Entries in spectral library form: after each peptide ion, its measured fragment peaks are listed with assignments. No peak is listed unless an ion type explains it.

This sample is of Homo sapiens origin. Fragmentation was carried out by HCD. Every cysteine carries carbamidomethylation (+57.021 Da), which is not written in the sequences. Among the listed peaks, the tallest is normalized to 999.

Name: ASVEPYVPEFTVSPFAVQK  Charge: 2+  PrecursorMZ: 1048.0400
129.10 12 y1-H2O
136.08 26 Y immonium
227.10 29 int(EP)
229.12 22 int(VE)
233.13 60 int(PY-CO)
240.13 164 b3-H2O
258.15 63 b3
261.12 319 int(PY)
275.17 71 y2
326.17 18 int(VEP)
332.16 20 int(SPF)
359.20 21 a4
360.19 208 int(PYV)
387.19 71 b4
431.23 59 int(VSPF)
445.28 17 y4
489.24 27 int(VEPY)
629.29 27 b6-H2O
647.30 96 b6
661.32 33 int(PEFTVS)
675.36 108 y12²⁺
689.40 170 y6
718.38 32 a7
724.89 23 y13²⁺
725.39 27 y13²⁺ M+1
728.37 83 b7-H2O
746.37 146 b7
776.43 141 y7
854.95 22 y15²⁺
875.50 24 y8
976.54 56 y9
1123.62 48 y10
1349.71 999 y12
1448.78 30 y13
1708.88 77 y15
Assignment confidence: high, 99%

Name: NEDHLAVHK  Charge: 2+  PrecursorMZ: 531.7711
110.07 999 H immonium
129.10 640 y1-H2O
130.09 328 y1-NH3
147.11 405 y1
216.10 219 a2
226.08 218 b2-H2O
237.14 120 int(VH)
244.09 125 b2
251.15 88 int(HL)
253.09 130 int(DH)
266.16 598 y2-H2O
284.17 225 y2
308.17 111 int(AVH)
359.12 68 b3
366.18 81 int(DHL)
383.24 69 y3
421.26 115 int(HLAV)
436.27 77 y4-H2O
437.21 120 int(DHLA)
454.28 275 y4
479.15 67 b4-NH3
496.18 115 b4
567.36 232 y5
581.27 91 a5
592.24 96 b5-NH3
609.26 187 b5
652.31 75 a6
663.28 216 b6-NH3
680.30 430 b6
704.42 79 y6
751.38 90 a7
762.35 111 b7-NH3
779.37 408 b7
801.44 87 y7-H2O
819.45 226 y7
Assignment confidence: high, 99%

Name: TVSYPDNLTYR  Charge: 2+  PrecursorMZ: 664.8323
136.08 509 Y immonium
173.13 999 a2
175.12 100 y1
185.09 15 int(PD-CO)
201.12 411 b2
213.09 30 int(PD)
223.11 202 int(SY-CO)
251.10 54 int(SY)
270.15 226 b3-H2O
288.16 162 b3
327.13 33 int(PDN)
338.18 24 y2
433.21 35 b4-H2O
439.23 41 y3
439.72 284 y7²⁺
521.26 37 y8²⁺
552.32 25 y4
781.39 66 y6
861.42 25 y7-NH3
878.44 888 y7
1041.50 115 y8
1110.52 22 y9-H2O
1128.54 659 y9
Assignment confidence: high, 99%

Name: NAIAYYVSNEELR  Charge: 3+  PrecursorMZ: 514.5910
102.06 269 E immonium
136.08 960 Y immonium
157.13 83 int(AI-CO)
158.09 343 a2
175.12 556 y1
185.13 108 int(AI)
186.09 201 b2
202.08 89 int(SN)
207.11 99 int(AY-CO)
215.14 454 int(EL-CO)
225.12 172 int(EL-H2O)
235.11 123 int(AY)
243.13 87 int(EL)
271.18 86 a3
288.20 328 y2
299.17 260 b3
353.18 64 b4-NH3
370.21 176 b4
398.17 67 int(AYY)
516.24 83 b5-NH3
533.27 111 b5
546.29 213 y4
643.30 92 y5-NH3
660.33 318 y5
679.30 63 b6-NH3
729.35 59 y6-H2O
730.33 141 y6-NH3
747.36 999 y6
829.40 69 y7-NH3
846.43 184 y7
1009.49 92 y8
Assignment confidence: high, 99%

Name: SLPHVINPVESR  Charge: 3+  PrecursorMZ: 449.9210
110.07 98 H immonium
112.09 39 R-NH3 immonium
158.09 71 y1-NH3
169.13 132 int(PV-CO)
173.13 999 a2
175.12 172 y1
197.13 57 int(PV)
201.12 150 b2
207.13 76 int(PH-CO)
209.14 44 int(HV-CO)
235.12 598 int(PH)
237.14 51 int(HV)
262.15 254 y2
294.16 280 y5²⁺
334.19 148 int(PHV)
373.18 94 y3-H2O
391.20 643 y3
435.24 104 b4
447.27 90 int(LPHV)
490.27 253 y4
506.31 57 a5
516.30 73 b5-H2O
525.79 98 y9²⁺
534.31 127 b5
561.32 179 int(PHVIN)
574.32 129 y10²⁺
587.32 474 y5
647.39 91 b6
701.36 113 y6
733.44 38 a7
761.43 293 b7
814.45 178 y7
913.52 209 y8
Assignment confidence: high, 99%